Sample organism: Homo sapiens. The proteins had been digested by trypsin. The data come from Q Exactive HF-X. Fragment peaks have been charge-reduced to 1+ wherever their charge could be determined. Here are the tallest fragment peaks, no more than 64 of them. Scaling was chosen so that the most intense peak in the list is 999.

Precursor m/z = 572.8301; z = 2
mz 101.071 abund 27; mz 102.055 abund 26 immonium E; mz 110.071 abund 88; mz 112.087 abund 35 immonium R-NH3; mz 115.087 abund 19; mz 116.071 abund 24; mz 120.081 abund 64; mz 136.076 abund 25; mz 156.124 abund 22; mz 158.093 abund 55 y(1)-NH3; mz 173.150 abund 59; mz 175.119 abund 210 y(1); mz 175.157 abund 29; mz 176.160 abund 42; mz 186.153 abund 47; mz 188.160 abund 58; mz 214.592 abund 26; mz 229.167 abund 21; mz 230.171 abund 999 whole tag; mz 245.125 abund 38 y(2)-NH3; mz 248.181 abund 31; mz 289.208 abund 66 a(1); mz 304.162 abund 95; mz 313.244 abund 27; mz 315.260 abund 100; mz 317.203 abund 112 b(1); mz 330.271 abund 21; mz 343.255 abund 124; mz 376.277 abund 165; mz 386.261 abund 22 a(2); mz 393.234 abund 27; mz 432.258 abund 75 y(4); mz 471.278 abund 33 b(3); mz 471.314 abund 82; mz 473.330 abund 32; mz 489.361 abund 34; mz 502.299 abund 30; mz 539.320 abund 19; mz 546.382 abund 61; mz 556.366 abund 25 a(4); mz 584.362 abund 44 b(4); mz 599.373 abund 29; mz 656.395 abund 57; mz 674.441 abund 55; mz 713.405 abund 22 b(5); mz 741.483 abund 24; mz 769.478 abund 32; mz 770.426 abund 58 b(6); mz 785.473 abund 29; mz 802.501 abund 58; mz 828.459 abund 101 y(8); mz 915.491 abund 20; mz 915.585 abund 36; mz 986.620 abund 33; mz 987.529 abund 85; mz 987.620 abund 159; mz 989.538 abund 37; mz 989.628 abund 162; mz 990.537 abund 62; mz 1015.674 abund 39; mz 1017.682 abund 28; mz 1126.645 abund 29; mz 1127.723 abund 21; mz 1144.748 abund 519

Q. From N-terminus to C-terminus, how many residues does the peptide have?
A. Residues: 9.

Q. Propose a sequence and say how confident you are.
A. {"(+229.16)-SPGIEGLSR": "confident"}

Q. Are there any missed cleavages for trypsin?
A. No, none.